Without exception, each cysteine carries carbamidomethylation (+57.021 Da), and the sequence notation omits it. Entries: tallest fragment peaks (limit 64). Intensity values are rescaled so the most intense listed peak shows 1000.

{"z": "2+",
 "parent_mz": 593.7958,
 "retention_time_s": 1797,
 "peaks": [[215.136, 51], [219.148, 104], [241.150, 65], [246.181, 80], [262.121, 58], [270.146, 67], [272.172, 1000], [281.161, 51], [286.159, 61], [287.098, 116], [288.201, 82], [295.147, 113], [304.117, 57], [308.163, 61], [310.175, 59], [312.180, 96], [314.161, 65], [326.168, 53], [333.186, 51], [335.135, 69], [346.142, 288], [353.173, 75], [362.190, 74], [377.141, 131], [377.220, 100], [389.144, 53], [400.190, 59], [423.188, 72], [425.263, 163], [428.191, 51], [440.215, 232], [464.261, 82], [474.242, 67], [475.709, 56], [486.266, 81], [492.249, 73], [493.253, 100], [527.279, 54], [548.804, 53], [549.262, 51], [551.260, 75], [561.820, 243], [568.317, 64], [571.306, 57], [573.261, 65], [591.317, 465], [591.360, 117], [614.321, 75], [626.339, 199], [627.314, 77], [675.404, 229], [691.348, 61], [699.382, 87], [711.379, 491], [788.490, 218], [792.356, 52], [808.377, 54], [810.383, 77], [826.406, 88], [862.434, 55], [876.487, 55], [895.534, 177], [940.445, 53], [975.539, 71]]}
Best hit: VFNDPQVDPR
Confidence in the match: 99%
Could also be: nothing close
Modified residues: none; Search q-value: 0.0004; Protein match: Coatomer subunit gamma (At4g34450, Q0WW26); Position in protein: 35-44; Protein's organism: Arabidopsis thaliana
Ions assigned: 219.148 a2, 272.172 y2, 333.186 a3, 377.141 int. FND, 440.215 int. DPQV, 486.266 y4, 573.261 b5, 614.321 y5, 711.379 y6, 826.406 y7, 940.445 y8

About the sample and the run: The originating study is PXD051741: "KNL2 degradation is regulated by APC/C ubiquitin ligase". The sample was taken from Arabidopsis thaliana. Experimental condition: extract: IgG bead affinity purification, in-gel tryptic digest. The protease here was trypsin. The instrument used was maXis.